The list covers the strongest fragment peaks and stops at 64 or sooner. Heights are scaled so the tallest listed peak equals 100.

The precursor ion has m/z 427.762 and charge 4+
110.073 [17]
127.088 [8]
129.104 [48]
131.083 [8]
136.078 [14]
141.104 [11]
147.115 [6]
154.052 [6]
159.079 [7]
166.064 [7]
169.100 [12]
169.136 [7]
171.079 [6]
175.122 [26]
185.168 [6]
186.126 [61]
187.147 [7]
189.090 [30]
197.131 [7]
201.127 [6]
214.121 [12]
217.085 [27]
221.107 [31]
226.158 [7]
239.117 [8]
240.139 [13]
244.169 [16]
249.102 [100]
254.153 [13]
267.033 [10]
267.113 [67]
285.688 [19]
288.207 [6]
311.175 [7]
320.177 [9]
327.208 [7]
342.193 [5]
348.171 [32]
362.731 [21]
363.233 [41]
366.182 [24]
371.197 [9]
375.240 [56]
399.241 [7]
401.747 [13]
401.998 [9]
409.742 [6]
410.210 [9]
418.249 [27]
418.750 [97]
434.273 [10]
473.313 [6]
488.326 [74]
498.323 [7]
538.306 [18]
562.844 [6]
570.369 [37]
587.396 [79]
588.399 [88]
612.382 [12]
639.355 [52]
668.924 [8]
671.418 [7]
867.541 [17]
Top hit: NVGTIVEKPVTPTKPK
Certainty: 99%
Alternatives: nothing close
Formula: C77H134N20O23 | Monoisotopic mass: 1706.9931 Da | Matched intensity: 20% | Bonds covered: 11 of 15 | Protein: Peptidase (CNY62_04245, A0A1D2LLM6) | Neutral mass: 1707.019 Da | Stretches of unproven order: N1-V2, G3-T4, P9-V10, T13-K14
Ion assignments: 129.104 -> y1-H2O, 147.115 -> y1, 186.126 -> a2, 214.121 -> b2, 226.158 -> y2-H2O, 244.169 -> y2, 285.688 -> y5++, 327.208 -> y6-H2O++, 434.273 -> y8++, 473.313 -> y4, 498.323 -> y9++, 562.844 -> y10++, 570.369 -> y5, 612.382 -> y11++, 668.924 -> y12++, 671.418 -> y6, 867.541 -> y8
Probable co-eluting peptide: EHVLSLR, 2+, precursor 427.25. Ions: 175.122 -> y1, 267.113 -> b2, 288.207 -> y2, 366.182 -> b3, 375.240 -> y3, 488.326 -> y4, 587.396 -> y5

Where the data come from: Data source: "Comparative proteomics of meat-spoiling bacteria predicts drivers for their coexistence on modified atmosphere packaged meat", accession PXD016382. The sample: material: bacterial cells; medium: meat simulation medium; time: exponential growth phase. Enzyme: trypsin. MS/MS on Q Exactive HF-X, fragmentation by HCD.